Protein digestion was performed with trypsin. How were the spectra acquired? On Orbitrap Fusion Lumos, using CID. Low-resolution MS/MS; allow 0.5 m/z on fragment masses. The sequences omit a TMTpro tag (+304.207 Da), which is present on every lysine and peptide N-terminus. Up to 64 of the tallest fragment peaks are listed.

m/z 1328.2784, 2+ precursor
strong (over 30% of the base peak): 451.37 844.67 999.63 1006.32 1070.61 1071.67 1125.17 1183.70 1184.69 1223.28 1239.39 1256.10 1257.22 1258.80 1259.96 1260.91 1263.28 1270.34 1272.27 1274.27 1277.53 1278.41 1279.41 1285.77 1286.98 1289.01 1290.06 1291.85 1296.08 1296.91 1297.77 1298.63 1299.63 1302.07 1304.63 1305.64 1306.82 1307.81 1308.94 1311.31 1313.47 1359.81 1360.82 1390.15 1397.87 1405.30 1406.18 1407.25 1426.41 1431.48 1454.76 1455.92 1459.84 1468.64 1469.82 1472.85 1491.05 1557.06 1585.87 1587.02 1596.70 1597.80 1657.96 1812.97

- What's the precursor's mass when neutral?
  The expression (m/z − 1.00728) × 2 evaluates to 2654.542 Da.

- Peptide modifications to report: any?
  No, none.

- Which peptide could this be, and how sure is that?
  LVTLISQQATLLASNEAFK
Match probability: 0.99
Lower-ranked matches: none

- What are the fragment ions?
  451.37  y1
999.63  y6
1070.61  y7
1183.70  y8
1296.91  y9
1397.87  y10
844.67  b5
1258.80  b9
1359.81  b10
1472.85  b11
1184.69  y8 M+1
1259.96  b9 M+1
1297.77  y9 M+1
1360.82  b10 M+1

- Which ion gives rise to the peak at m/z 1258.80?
  m/z 1258.80 represents b9, namely the first 9 residues (LVTLISQQA), charge 1+.